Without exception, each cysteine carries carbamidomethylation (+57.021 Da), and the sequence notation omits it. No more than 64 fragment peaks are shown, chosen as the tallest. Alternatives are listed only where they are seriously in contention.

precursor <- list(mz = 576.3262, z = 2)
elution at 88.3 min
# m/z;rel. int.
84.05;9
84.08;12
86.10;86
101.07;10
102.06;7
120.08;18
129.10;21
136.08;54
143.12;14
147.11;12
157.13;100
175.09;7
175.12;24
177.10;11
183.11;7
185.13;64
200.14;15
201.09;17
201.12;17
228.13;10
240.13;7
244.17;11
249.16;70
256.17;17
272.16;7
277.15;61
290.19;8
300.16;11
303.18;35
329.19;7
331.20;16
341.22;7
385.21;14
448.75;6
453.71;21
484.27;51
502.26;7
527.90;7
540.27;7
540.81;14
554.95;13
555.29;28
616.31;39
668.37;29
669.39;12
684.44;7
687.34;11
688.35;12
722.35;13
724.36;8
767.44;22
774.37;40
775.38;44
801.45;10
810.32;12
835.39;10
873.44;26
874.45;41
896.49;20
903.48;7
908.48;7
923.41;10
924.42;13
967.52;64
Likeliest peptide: AIAEVLSHSPK
Confidence: near certain
PTMs: none; Chemical formula: C51H86N14O16; Calculated mass: 1150.6346 Da; Matched intensity: 47%; Stretches of unproven order: S7-H8
Ions assigned: 84.05 -> immonium E-H2O, 84.08 -> immonium K-NH3, 86.10 -> immonium L/I, 102.06 -> immonium E, 129.10 -> y1-H2O, 147.11 -> y1, 157.13 -> a2, 183.11 -> int LS-H2O, 185.13 -> b2, 201.09 -> int AE, 201.12 -> int LS, 244.17 -> y2, 256.17 -> b3, 300.16 -> int AEV, 331.20 -> y3, 385.21 -> b4, 448.75 -> y8^2+, 484.27 -> y9^2+, 540.81 -> y10^2+, 555.29 -> y5, 668.37 -> y6, 767.44 -> y7, 896.49 -> y8, 908.48 -> b9, 967.52 -> y9

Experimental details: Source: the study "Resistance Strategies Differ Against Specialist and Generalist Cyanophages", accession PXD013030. The sample: organism: Synechococcus; treatment: cyanophage infection. The digestion used trypsin. The instrument was Q Exactive, and the fragmentation method was HCD.